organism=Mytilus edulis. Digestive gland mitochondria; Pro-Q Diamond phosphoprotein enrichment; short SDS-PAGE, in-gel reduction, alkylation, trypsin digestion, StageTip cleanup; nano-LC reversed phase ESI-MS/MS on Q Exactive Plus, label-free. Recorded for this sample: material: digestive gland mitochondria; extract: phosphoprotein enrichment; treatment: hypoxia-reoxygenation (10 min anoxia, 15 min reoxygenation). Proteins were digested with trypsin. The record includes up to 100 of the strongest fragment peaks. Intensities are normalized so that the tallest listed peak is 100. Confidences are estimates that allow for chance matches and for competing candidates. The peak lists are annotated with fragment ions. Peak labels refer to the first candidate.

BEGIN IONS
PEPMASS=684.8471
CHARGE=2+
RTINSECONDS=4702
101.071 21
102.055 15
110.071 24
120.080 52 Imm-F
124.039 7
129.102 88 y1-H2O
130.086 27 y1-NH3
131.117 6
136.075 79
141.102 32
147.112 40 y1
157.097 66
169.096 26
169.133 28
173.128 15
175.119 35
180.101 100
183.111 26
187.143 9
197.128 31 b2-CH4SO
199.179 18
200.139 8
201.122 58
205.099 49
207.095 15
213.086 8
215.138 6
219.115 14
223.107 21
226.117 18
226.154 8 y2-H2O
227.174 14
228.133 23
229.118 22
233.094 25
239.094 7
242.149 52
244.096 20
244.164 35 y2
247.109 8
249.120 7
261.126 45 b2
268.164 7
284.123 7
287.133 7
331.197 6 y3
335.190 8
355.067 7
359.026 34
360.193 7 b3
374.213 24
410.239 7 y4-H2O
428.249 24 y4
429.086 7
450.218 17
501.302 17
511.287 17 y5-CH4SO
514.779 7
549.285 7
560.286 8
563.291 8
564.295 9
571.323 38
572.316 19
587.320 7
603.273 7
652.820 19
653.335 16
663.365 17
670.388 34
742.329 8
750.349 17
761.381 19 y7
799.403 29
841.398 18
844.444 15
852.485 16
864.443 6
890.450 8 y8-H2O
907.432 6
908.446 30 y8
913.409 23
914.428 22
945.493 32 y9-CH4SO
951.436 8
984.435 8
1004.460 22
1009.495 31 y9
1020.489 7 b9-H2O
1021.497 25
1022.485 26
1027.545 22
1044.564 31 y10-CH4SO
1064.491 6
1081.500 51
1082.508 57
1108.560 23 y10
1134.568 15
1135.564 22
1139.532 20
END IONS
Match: IM(ox)VTFSVM(ox)PSPK, probability 99%
Mods: oxidation on M2 and oxidation on M8
Molecular formula: C61H101N13O18S2
Precursor mass error: -2.4 ppm
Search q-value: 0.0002
Organism: Mytilus edulis
Measured neutral mass: 1367.680 Da
Order not shown by the fragments: I1-M2, S6-M8